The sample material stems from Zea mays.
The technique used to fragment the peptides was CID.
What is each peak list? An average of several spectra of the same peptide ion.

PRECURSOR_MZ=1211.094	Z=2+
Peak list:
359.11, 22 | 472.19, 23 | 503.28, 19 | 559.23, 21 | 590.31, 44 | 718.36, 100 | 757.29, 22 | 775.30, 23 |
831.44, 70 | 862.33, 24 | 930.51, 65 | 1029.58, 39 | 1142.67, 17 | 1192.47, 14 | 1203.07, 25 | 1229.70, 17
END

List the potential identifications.
DNELSSESGC[Carbamidomethyl]LSIVVLGASGDLAK 99%

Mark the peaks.
b3 (359.11), b4 (472.19), y5 (503.28), b5 (559.23), y6 (590.31), y8 (718.36), b7-18 (757.29), b7 (775.30), y9 (831.44), b8 (862.33), y10 (930.51), y11 (1029.58), y12 (1142.67), b11 (1192.47), y13 (1229.70)

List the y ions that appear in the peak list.
y5, y6, y8, y9, y10, y11, y12 and y13.

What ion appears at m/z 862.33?
The peak at m/z 862.33 comes from b8, that is, the first 8 residues (DNELSSES), charge 1+.

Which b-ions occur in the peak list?
b3, b4, b5, b7, b8 and b11.